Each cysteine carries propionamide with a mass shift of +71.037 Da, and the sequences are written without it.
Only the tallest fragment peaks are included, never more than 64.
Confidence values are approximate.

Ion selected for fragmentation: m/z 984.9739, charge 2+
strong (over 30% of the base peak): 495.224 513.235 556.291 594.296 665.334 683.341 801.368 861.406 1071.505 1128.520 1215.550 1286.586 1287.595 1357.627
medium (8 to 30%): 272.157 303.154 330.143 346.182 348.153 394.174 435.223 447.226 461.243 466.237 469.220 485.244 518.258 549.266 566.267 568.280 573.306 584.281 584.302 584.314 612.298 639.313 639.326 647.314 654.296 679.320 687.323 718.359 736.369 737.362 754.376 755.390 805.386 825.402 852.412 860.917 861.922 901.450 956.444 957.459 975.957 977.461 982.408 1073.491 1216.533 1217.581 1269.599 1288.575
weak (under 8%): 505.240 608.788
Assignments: y5 at 556.291, y6 at 687.323, y7 at 801.368, y9 at 957.459, y11 at 1071.505, y12 at 1128.520, y13 at 1215.550, y14 at 1286.586, y15 at 1357.627, y15²⁺ at 679.320, y18²⁺ at 860.917, b4 at 513.235, b5 at 612.298, b6 at 683.341, b7 at 754.376, b3-H2O at 394.174, b4-H2O at 495.224, b5-H2O at 594.296, b6-H2O at 665.334, b7-H2O at 736.369, a4 at 485.244, precursor-H2O²⁺ at 975.957, YTVA internal at 435.223, y14 13C at 1287.595
Candidate: FTYTVAASGGGGVNMGSHQK (confidence 99%)
Molecular formula: C84H129N25O28S
Mass error: +8.8 ppm
Matched intensity: 67%
Backbone bonds with an ion: 11 of 19
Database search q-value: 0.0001
Taxon: Homo sapiens
Measured neutral mass: 1967.933 Da
Specificity: one end was not made by the enzyme
Residues the ladder does not order: F1-T2, Y3-T4, G12-V13, G16-K20

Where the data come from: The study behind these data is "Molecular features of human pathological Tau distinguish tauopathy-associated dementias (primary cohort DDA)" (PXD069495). The sample was obtained from Homo sapiens. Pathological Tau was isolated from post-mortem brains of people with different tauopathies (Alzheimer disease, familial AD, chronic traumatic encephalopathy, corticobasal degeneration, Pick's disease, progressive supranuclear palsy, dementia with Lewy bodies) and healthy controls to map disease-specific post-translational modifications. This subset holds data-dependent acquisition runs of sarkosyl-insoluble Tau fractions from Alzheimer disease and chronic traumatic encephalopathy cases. Conditions of this sample: material: cerebral cortex; clinical group: Alzheimer disease; extract: sarkosyl-insoluble fraction. Enzyme: trypsin. The peptides were measured on timsTOF Pro.